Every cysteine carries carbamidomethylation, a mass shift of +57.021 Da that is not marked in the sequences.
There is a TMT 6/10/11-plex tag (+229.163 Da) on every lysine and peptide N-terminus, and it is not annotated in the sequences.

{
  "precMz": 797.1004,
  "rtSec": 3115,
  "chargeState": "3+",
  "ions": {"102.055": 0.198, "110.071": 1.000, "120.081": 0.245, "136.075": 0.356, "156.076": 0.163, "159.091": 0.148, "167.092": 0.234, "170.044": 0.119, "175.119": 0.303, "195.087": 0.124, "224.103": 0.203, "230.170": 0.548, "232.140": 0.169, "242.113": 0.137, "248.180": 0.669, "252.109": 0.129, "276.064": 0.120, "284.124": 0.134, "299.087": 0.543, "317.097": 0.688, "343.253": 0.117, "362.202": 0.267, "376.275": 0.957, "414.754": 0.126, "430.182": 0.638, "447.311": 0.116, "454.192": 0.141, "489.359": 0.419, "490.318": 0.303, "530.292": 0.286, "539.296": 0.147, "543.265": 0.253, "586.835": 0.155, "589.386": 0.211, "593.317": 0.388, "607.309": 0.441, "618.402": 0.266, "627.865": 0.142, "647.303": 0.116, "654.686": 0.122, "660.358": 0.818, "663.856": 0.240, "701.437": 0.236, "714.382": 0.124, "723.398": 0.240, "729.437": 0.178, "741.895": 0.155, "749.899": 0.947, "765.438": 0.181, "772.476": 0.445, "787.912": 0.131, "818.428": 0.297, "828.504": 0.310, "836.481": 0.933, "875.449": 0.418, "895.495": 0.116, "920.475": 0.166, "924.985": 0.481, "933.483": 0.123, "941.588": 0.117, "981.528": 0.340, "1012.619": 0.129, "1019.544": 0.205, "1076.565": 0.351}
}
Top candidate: HGIDALPGSLYEAAM(ox)ELK [90%]
Monoisotopic mass: 2388.2765 Da | Precursor error: +1.2 ppm | Backbone bonds with an ion: 8 of 17 | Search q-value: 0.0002 | Observed mass: 2388.279 Da
Peaks accounted for: imm E at 102.055, imm H at 110.071, imm Y at 136.075, internal PGS-H2O at 224.103, whole tag at 230.170, internal PGS at 242.113, b5++ at 362.202, y1 at 376.275, y2 at 489.359, b9-H2O++ at 530.292, b9++ at 539.296, b10-H2O++ at 586.835, y3 at 618.402, internal PGSLYE at 647.303, y4-CH4SO at 701.437, b5 at 723.398, b12++ at 741.895, y4 at 765.438, y5-CH4SO at 772.476, b6 at 836.481

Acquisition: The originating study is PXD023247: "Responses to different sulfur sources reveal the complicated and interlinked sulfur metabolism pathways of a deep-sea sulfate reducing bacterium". The sample originates from Oceanidesulfovibrio marinus. Conditions of this sample: run type: fraction series; strain: CS1; material: cells. Protein cleavage by trypsin. Instrument: Q Exactive Plus (fragmentation by HCD).